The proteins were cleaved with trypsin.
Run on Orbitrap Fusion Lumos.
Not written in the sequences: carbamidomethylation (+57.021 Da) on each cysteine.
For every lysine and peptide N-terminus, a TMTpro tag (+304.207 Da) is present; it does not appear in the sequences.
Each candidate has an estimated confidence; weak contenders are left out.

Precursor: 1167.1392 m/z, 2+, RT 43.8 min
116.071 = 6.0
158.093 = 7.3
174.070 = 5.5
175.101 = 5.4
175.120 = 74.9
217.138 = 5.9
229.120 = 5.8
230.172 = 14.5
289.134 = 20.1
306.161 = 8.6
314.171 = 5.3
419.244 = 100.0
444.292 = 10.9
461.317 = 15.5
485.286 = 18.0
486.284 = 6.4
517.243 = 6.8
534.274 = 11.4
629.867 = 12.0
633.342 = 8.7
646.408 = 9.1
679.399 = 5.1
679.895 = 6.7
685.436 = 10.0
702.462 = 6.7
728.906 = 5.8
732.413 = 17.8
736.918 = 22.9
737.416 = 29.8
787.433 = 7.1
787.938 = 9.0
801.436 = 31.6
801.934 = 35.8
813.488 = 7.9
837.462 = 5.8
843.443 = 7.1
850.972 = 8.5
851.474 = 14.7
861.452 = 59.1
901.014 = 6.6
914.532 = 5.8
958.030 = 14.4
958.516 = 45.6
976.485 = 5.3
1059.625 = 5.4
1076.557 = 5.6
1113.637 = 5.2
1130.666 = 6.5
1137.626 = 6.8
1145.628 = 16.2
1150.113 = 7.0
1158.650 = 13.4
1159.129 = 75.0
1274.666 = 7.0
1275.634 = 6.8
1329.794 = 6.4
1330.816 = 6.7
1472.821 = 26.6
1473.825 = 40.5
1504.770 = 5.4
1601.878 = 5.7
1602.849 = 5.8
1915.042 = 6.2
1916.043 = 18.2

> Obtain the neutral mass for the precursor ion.
2332.264 Da, which is the difference m/z − 1.00728 multiplied by 2.

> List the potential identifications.
* RLQQTQAQVDEVVDIMR | 0.99

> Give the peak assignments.
419.24: y3; 175.12: y1; 861.45: y7; 1473.83: b10 M+1; 801.93: b11^2 M+1; 801.44: b11^2; 737.42: b10^2 M+1; 1472.82: b10; 736.92: b10^2; 289.13: y2-NH3; 732.41: y6; 461.32: b1; 851.47: b12^2 M+1; 958.03: b14^2; 629.87: b8^2; 534.27: y4; 685.44: b3-NH3; 633.34: y5; 306.16: y2; 850.97: b12^2; 813.49: b4-NH3; 158.09: y1-NH3; 843.44: y7-H2O; 517.24: y4-NH3; 679.90: b9^2 M+1; 702.46: b3; 1130.67: b7; 1915.04: b14; 914.53: b5-NH3; 229.12: int(EV); 1601.88: b11; 1059.63: b6; 314.17: int(VVD); 976.49: y8; 1113.64: b7-NH3; 679.40: b9^2

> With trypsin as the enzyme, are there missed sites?
Yes: after R1 (1 in all).